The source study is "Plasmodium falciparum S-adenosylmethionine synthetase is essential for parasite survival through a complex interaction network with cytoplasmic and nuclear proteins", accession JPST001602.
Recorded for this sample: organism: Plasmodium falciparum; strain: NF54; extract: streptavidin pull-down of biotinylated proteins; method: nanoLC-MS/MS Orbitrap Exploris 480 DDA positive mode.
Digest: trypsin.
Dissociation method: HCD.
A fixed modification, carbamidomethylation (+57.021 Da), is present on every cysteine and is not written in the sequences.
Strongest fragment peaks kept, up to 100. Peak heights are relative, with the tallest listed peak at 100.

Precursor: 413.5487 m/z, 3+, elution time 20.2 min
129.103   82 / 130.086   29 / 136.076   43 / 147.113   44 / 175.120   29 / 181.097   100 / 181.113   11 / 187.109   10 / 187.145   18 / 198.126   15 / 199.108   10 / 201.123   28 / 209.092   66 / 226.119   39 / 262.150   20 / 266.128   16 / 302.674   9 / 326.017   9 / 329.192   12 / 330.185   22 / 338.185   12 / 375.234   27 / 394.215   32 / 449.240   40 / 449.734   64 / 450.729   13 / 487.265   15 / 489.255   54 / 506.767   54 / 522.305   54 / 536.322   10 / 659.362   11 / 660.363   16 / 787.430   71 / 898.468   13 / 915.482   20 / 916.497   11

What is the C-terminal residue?
It is arginine (R).

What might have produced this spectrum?
EPPQGAHFLSR, 0.99

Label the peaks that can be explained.
y1: 175.120
y2: 262.150
y3: 375.234
y4: 522.305
y5: 659.362
y5++: 330.185
y7: 787.430
y7++: 394.215
y8: 915.482
y9++: 506.767
y9+++: 338.185
b9++: 489.255
y8-NH3: 898.468
y8-H2O++: 449.240
y8-NH3++: 449.734
b2-H2O: 209.092
a2: 199.108
internal PQ-CO: 198.126
internal LS: 201.123
internal PQ: 226.119
internal GAH: 266.128